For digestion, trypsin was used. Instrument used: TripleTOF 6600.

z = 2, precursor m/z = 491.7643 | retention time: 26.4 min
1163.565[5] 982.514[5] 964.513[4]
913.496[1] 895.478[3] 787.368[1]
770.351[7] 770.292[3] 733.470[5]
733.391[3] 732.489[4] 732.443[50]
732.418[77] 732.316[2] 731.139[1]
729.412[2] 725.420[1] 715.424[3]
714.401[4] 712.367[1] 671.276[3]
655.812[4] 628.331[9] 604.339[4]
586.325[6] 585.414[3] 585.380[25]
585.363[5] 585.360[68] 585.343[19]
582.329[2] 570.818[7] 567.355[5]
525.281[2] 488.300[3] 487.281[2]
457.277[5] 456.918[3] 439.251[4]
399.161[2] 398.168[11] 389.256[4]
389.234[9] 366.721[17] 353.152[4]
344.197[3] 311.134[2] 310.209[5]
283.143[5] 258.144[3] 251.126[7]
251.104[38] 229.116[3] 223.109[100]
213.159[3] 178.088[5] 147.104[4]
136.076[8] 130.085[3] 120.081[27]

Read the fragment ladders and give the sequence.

Precursor (2+) at m/z 491.7643: neutral mass 981.514 Da.

y ladder from the C-terminus, baseline water + proton = 19.018:
y ion 389.234: +370.216 = an open gap
y ion 488.300: +99.066 = V
y ion 585.360: +97.060 = P
y ion 732.418: +147.058 = F
y ion 895.478: +163.060 = Y
The whole peptide (MH+) lies 87.04 above the last y ion, matching S

For the b series, read from the N-terminus and start from a proton (1.007):
b2 251.104: +250.097 = maybe S + Y; order not shown
b3 398.168: +147.064 = F

Sequence with mass gaps: SYFPV(370.216 Da).

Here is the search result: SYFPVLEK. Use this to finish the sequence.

- LEK: calculated 370.222, observed 370.216
Calculated mass 981.517 Da; observed 981.514 Da.

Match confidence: 0.99
Annotation: y3 = 389.234, y4 = 488.300, y5 = 585.360, y6 = 732.418, y6++ = 366.721, y7 = 895.478, b2 = 251.104, b3 = 398.168, y1-NH3 = 130.085, y2-H2O = 258.144, y5-H2O = 567.355, y6-H2O = 714.401, y7-H2O++ = 439.251, a2 = 223.109, precursor = 982.514, internal-VL = 213.159, internal-YF-CO = 283.143, internal-PVL = 310.209, internal-YF = 311.134, internal-FPVL = 457.277, imm(F) = 120.081, imm(Y) = 136.076